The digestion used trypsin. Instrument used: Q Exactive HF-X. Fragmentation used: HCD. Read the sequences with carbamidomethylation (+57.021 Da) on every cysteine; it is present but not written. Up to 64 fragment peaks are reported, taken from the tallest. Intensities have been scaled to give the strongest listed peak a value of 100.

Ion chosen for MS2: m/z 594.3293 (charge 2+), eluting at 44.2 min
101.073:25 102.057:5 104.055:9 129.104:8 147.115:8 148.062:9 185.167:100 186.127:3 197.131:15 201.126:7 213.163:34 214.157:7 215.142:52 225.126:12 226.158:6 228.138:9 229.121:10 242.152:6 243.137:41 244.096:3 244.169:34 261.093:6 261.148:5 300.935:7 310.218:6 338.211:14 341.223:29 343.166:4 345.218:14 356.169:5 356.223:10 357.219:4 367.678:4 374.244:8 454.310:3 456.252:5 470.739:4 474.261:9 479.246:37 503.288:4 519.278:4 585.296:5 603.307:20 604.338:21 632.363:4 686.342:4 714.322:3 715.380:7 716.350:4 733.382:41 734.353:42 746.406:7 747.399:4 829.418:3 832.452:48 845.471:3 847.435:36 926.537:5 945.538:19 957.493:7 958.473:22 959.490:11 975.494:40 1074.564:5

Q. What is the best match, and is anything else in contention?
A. LVQLMEETPK (very high, 99%)

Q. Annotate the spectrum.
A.
101.073	immonium Q
102.057	immonium E
104.055	immonium M
129.104	y1-H2O
147.115	y1
185.167	a2
213.163	b2
214.157	QL-CO internal
226.158	y2-H2O
228.138	VQ internal
242.152	QL internal
244.169	y2
261.093	ME internal
341.223	b3
345.218	y3
367.678	y6++
454.310	b4
456.252	y4-H2O
474.261	y4
479.246	y8-H2O++
585.296	y5-H2O
603.307	y5
734.353	y6
829.418	y7-H2O
847.435	y7
958.473	y8-NH3
975.494	y8
1074.564	y9
Apparently also in the isolation window: ELIVETENLK/2 at m/z 594.34, with b2 243.137, b3 356.223, y3 374.244, y4 503.288, y5 604.338, y6 733.382, y7 832.452, y8 945.538